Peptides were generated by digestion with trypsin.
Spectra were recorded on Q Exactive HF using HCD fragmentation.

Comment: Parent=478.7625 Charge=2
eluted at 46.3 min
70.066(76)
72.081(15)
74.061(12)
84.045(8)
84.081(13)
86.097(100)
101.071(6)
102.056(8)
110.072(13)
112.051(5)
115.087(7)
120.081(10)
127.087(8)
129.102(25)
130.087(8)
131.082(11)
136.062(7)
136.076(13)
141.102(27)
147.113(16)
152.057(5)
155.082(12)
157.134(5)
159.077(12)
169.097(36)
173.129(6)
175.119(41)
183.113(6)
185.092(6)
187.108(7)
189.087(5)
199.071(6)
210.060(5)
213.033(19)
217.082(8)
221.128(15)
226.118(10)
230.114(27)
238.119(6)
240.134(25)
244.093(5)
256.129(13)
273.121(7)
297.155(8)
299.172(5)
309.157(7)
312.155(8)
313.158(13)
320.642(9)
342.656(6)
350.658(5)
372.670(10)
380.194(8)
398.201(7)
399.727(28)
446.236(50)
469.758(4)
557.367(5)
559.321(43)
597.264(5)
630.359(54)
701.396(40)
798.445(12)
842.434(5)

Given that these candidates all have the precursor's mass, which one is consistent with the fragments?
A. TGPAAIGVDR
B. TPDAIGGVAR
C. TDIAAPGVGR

Answer: A
The counts of b and y ions that match are 10 for A, 1 for B and 2 for C.

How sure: 0.99
Assignments:
175.119,y1
446.236,y4
559.321,y5
630.359,y6
701.396,y7
798.445,y8
399.727,y8++
159.077,b2
256.129,b3
398.201,b5
273.121,y2-NH3
238.119,b3-H2O
309.157,b4-H2O
380.194,b5-H2O
74.061,a1
131.082,a2
469.758,precursor-H2O++
127.087,int(GP-CO)
141.102,int(PA-CO)
155.082,int(GP)
169.097,int(PA)
226.118,int(GPA)
240.134,int(PAA)
297.155,int(GPAA)
70.066,imm P
72.081,imm V
86.097,imm L/I